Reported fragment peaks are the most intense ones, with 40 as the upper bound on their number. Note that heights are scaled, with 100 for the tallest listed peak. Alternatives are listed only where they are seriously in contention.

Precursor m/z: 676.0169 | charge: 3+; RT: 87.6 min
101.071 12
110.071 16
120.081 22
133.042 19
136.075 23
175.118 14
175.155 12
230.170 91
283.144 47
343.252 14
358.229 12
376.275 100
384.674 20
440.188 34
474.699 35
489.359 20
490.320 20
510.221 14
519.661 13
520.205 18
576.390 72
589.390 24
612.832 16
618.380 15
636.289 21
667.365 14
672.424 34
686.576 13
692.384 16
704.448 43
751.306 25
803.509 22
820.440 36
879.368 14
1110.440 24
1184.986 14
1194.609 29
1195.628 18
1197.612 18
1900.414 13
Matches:
1. [TMT6plex]-GDSM[Oxidation]DQC[Carbamidomethyl]ALVQSIK[TMT6plex] - 99%
Mods: a TMT 6/10/11-plex tag on the N-terminus, oxidation on M4, carbamidomethylation on C7 and a TMT 6/10/11-plex tag on K14
Bond coverage: 9 of 13
From protein: Collagen type VI alpha 3 chain (COL6A3, A0ABI7X184)
Protein positions: 2165-2178
Species: Felis catus
Measured neutral mass: 2025.029 Da
Ions assigned: 101.071: imm(Q), 133.042: imm(C(cam)), 230.170: whole tag, 376.275: y1, 489.359: y2, 576.390: y3, 636.289: b4, 704.448: y4, 751.306: b5, 803.509: y5, 879.368: b6, 1110.440: b8

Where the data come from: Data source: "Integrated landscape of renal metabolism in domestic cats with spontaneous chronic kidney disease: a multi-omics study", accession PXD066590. The biological source of the sample is Felis catus. Sample conditions: material: kidney cortex. Proteins were cut into peptides with trypsin. Instrument: Orbitrap Fusion Lumos.